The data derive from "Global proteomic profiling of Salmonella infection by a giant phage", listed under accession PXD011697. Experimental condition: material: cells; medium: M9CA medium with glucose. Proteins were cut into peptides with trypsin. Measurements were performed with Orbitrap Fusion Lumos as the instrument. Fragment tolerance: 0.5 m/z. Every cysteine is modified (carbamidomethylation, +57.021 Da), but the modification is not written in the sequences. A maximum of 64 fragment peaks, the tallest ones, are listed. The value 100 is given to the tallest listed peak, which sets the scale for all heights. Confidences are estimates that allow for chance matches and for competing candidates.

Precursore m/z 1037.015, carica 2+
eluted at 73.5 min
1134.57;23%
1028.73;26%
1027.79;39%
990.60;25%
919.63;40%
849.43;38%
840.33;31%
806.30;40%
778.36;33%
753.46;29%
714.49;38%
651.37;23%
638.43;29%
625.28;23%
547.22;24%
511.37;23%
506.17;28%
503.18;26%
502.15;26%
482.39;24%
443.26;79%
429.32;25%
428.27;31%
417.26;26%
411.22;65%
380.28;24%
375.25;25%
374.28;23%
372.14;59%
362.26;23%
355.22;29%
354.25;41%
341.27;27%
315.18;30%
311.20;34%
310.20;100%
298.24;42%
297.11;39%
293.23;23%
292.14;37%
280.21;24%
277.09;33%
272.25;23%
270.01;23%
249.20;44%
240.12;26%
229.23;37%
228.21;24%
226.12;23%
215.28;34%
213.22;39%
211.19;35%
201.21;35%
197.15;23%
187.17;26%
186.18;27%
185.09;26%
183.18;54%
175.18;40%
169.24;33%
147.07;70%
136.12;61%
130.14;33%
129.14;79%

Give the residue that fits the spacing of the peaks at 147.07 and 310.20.
The difference is 163.13, which corresponds to tyrosine (Y), residue mass 163.06.

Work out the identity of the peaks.
m/z 129.14: a1
m/z 136.12: Y immonium
m/z 147.07: y1
m/z 186.18: a2
m/z 197.15: b2-NH3
m/z 292.14: y2-H2O
m/z 310.20: y2
m/z 411.22: y3
m/z 443.26: b4
m/z 638.43: y5
m/z 753.46: y6
m/z 806.30: b7
m/z 840.33: y7
m/z 919.63: b8
m/z 1027.79: parent-H2O++
m/z 1134.57: b10

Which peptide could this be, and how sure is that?
1. RGNDYSILNTVSDNLTYK (very high)